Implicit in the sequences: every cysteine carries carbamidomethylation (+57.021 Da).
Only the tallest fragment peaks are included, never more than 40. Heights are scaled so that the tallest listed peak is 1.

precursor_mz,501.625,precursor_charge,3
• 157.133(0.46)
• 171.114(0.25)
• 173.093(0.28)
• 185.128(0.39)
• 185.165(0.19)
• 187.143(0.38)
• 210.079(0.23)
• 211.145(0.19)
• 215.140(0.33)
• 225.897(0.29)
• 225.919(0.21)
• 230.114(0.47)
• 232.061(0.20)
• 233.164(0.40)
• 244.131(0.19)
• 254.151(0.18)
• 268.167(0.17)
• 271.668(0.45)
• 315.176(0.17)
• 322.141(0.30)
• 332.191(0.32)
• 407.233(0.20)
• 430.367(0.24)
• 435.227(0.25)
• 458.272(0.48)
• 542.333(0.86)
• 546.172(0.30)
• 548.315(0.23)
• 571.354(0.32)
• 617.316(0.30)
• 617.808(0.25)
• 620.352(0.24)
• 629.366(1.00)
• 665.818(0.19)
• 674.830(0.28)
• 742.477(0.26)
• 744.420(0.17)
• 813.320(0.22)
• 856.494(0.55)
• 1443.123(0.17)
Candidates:
1) LTGYLVGGISPLGQK: 99%
Chemical formula: C69H115N17O20; Monoisotopic mass: 1501.8504 Da; Bonds covered: 7 of 14; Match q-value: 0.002
Interpreted peaks:
* 187.14 = a2
* 215.14 = b2
* 254.15 = b3-H2O
* 268.17 = internal-PLG
* 271.67 = y5 2+
* 322.14 = internal-TGY
* 332.19 = y3
* 407.23 = a4
* 435.23 = b4
* 542.33 = y5
* 548.32 = b5
* 629.37 = y6
* 856.49 = y9

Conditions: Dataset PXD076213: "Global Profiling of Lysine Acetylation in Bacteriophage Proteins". Protein digestion was performed with trypsin. Instrument = Q Exactive HF; fragmentation = HCD.